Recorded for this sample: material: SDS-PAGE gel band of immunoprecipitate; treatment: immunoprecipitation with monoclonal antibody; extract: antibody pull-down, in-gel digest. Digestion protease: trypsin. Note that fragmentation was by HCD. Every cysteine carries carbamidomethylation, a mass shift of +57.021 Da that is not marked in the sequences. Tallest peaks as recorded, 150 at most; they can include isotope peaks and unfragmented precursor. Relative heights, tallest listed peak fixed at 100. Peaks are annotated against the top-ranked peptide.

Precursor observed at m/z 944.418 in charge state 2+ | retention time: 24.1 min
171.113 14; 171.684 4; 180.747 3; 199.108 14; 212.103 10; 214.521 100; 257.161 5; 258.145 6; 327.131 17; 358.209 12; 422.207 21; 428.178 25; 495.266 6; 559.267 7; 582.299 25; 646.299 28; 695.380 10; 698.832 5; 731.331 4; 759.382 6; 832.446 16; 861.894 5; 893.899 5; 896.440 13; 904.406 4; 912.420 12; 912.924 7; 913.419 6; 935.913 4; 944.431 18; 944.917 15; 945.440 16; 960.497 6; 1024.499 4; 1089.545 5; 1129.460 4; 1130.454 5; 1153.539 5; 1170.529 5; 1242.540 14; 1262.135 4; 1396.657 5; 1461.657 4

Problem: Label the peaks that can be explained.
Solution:
m/z 422.207: y3 +M[+15.9949]QK
m/z 559.267: y4 +H
m/z 646.299: y5 +S
m/z 759.382: y6 +I
m/z 896.440: y7 +H
m/z 1024.499: y8 +Q
m/z 1153.539: y9 +E
m/z 893.899: y15^2+
m/z 199.108: b2 +TP
m/z 428.178: b4 +ND
m/z 1129.460: b10
m/z 1242.540: b11 +I
m/z 257.161: y2-18
m/z 258.145: y2-17
m/z 358.209: y3-64
m/z 495.266: y4-64
m/z 582.299: y5-64
m/z 695.380: y6-64
m/z 832.446: y7-64
m/z 960.497: y8-64
m/z 1089.545: y9-64
m/z 1396.657: y12-64
m/z 861.894: y15-64^2+
m/z 171.113: a2
m/z 912.420: precursor-64^2+
m/z 935.913: precursor-17^2+
m/z 327.131: int. PND
m/z 912.924: precursor-64^2+ 13C
m/z 913.419: precursor-64^2+ 13C2
m/z 1130.454: b10 13C

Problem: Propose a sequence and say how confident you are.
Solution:
#1 TPNDGSYEQHISHM[+15.9949]QK [confident, 99%]

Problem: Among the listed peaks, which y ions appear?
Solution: y3, y4, y5, y6, y7, y8, y9 and y15.